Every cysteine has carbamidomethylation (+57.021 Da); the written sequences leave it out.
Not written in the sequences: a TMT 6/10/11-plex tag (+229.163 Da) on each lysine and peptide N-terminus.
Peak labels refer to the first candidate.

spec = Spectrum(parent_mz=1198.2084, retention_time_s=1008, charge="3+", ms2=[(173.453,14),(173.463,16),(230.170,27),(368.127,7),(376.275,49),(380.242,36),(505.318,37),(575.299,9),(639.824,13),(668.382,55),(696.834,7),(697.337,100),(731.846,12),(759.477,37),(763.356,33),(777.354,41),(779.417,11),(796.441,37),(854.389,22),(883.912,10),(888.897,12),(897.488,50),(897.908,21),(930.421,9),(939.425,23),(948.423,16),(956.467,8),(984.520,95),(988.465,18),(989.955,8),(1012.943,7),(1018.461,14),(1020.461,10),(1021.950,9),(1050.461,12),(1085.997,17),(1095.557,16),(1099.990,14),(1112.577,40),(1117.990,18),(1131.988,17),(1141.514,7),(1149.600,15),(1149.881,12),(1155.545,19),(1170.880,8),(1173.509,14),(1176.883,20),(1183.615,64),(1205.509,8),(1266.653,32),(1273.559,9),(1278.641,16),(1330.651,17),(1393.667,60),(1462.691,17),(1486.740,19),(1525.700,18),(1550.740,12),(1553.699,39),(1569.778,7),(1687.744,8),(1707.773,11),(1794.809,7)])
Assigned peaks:
230.170 cleaved tag
368.127 internal M[+15.9949]GY
376.275 y1
380.242 b3^2+
505.318 y2
575.299 b6^2+
639.824 b7^2+
668.382 y3
697.337 b8^2+
759.477 b3
777.354 b9^2+
779.417 y4-NH3
796.441 y4
854.389 b11^2+
888.897 b12-H2O^2+
897.488 y5
897.908 b12^2+
939.425 b13-H2O^2+
948.423 b13^2+
984.520 y6
988.465 y16-CH4SO^2+
1012.943 b14-H2O^2+
1020.461 y16^2+
1021.950 b14^2+
1050.461 b15^2+
1095.557 y7-NH3
1112.577 y7
1131.988 b16^2+
1149.600 b6
1176.883 prec-CH4SO^3+
1183.615 y8
1205.509 b17^2+
1266.653 y9-CH4SO
1278.641 b7
1330.651 y9
1393.667 b8
1486.740 y11-CH4SO
1525.700 a9
1550.740 y11
1553.699 b9
1707.773 b11
1794.809 b12
Potential peptides:
1. GKDTCEEDCPGSTM[+15.9949]GYM[+15.9949]AQSTQYEK: 99%
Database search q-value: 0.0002 | Protein: A-kinase anchor protein 4 (AKAP4, Q5JQC9) | Protein positions: 562-586 | Residues whose order the peaks leave open: G1-D3, T4-E6, P10-G11

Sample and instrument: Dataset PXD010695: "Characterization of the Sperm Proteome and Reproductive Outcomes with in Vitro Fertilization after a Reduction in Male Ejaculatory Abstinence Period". Source organism: Homo sapiens. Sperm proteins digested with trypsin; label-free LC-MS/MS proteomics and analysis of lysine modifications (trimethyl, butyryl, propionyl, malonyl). Sample conditions: material: sperm from semen; clinical group: normal. Digestion protease: trypsin. MS instrument: Orbitrap Fusion | fragmentation: HCD.